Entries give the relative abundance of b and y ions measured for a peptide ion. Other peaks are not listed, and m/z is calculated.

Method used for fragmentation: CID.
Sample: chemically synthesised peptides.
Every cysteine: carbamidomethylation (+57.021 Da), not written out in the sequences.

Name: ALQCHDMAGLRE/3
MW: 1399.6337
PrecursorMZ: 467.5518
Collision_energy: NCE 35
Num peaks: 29
148.060 1 y1
185.128 10 b2
209.126 1 y3++
237.637 1 y4++
273.156 2 y5++
304.162 2 y2
305.642 1 b5++
313.187 2 b3
338.676 1 y6++
363.155 3 b6++
396.189 1 y7++
417.246 3 y3
428.676 6 b7++
473.218 1 b4
474.267 17 y4
492.705 1 b9++
544.734 23 y9++
545.304 29 y5
549.247 1 b10++
608.763 100 y10++
627.298 4 b11++
665.306 5 y11++
676.345 2 y6
725.304 2 b6
791.372 1 y7
856.344 2 b7
927.381 1 b8
928.431 1 y8
984.403 1 b9

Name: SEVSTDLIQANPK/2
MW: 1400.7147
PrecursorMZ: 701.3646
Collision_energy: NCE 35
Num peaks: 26
217.082 14 b2
244.166 31 y2
316.150 22 b3
358.208 70 y3
392.240 1 y7++
403.182 10 b4
429.246 46 y4
449.753 1 y8++
500.277 2 y9++
504.230 5 b5
543.793 3 y10++
557.304 100 y5
593.327 70 y11++
619.257 15 b6
670.388 65 y6
732.341 22 b7
783.472 29 y7
845.425 49 b8
898.499 46 y8
973.484 26 b9
999.547 34 y9
1044.521 89 b10
1086.579 82 y10
1158.564 68 b11
1185.647 16 y11
1255.616 1 b12

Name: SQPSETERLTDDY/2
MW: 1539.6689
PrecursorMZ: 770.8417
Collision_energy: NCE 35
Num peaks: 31
216.098 1 b2
297.108 1 y2
313.151 1 b3
400.183 1 b4
412.135 2 y3
456.209 1 y7++
458.212 1 b8++
506.733 1 y8++
513.183 2 y4
529.225 1 b5
565.278 1 b10++
571.254 1 y9++
614.770 1 y10++
622.791 3 b11++
626.267 2 y5
630.273 1 b6
663.296 100 y11++
680.305 12 b12++
727.326 1 y12++
759.316 1 b7
782.368 2 y6
911.411 1 y7
915.417 4 b8
1012.458 4 y8
1028.501 6 b9
1129.548 6 b10
1141.501 2 y9
1228.533 1 y10
1244.575 2 b11
1325.586 29 y11
1359.602 1 b12

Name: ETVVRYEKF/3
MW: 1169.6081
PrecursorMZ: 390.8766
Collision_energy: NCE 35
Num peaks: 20
166.086 2 y1
212.116 1 y3++
231.098 1 b2
294.181 16 y2
330.166 1 b3
371.698 100 y5++
421.232 35 y6++
423.224 4 y3
429.234 1 b4
439.224 1 b7++
470.766 14 y7++
503.272 1 b8++
521.290 1 y8++
585.336 1 b5
586.287 7 y4
742.388 1 y5
748.399 1 b6
841.457 1 y6
877.441 1 b7
940.525 1 y7

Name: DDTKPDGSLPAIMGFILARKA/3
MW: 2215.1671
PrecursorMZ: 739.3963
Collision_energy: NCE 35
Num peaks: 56
218.150 1 y2
223.148 1 y4++
231.061 1 b2
279.132 1 b5++
332.109 2 b3
336.232 1 y6++
365.156 1 b7++
374.251 2 y3
409.766 1 y7++
438.277 3 y8++
445.288 5 y4
460.204 1 b4
465.214 1 b9++
503.797 3 y9++
513.741 1 b10++
549.259 2 b11++
557.257 1 b5
558.372 11 y5
560.339 2 y10++
595.858 1 y11++
605.801 2 b12++
644.384 4 y12++
671.321 9 b13++
671.456 9 y6
672.284 6 b6
699.832 3 b14++
729.305 1 b7
744.442 1 y14++
772.953 19 y15++
773.366 19 b15++
816.337 2 b8
818.525 5 y7
830.466 4 y16++
875.546 17 y8
878.993 100 y17++
886.450 1 b17++
929.421 6 b9
943.040 3 y18++
993.564 1 y19++
1000.019 8 b19++
1006.587 10 y9
1026.474 1 b10
1064.067 1 b20++
1097.511 6 b11
1119.671 2 y10
1190.708 1 y11
1210.595 4 b12
1287.761 6 y12
1341.635 1 b13
1398.657 1 b14
1400.845 1 y13
1544.898 1 y15
1545.725 1 b15
1658.809 1 b16
1659.925 1 y16
1771.894 1 b17

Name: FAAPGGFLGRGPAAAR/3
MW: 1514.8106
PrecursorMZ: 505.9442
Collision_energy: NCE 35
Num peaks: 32
159.100 1 y3++
175.119 1 y1
219.113 12 b2
243.145 1 y5++
246.156 1 y2
290.150 10 b3
317.193 1 y3
378.217 1 y8++
387.203 1 b4
388.230 1 y4
434.759 1 y9++
444.224 1 b5
485.283 1 y5
508.293 1 y10++
536.804 2 y11++
542.305 1 y6
564.801 1 b12++
565.315 3 y12++
600.320 1 b13++
613.841 100 y13++
635.838 1 b14++
648.314 1 b7
649.360 26 y14++
684.878 6 y15++
755.427 1 y8
761.398 1 b8
818.420 1 b9
974.521 1 b10
1015.580 1 y10
1031.542 1 b11
1072.601 1 y11
1341.706 1 b15

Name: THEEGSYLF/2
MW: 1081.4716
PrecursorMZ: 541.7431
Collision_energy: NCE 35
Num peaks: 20
166.086 24 y1
239.114 1 b2
249.103 1 b4++
279.170 14 y2
321.130 1 b6++
368.156 2 b3
402.662 5 b7++
442.234 8 y3
459.204 70 b8++
491.219 1 y8++
497.199 3 b4
529.266 1 y4
554.221 1 b5
586.287 1 y5
641.253 8 b6
715.330 1 y6
804.316 49 b7
844.372 1 y7
917.400 100 b8
981.431 1 y8

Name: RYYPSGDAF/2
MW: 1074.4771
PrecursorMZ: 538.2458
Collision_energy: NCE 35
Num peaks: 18
166.086 42 y1
237.123 28 y2
320.172 10 b2
334.164 2 b5++
352.150 4 y3
409.172 5 y4
420.188 10 b7++
455.706 96 b8++
483.235 79 b3
496.204 8 y5
580.288 6 b4
593.257 51 y6
667.320 13 b5
724.341 12 b6
756.320 12 y7
839.368 46 b7
910.405 100 b8
919.383 2 y8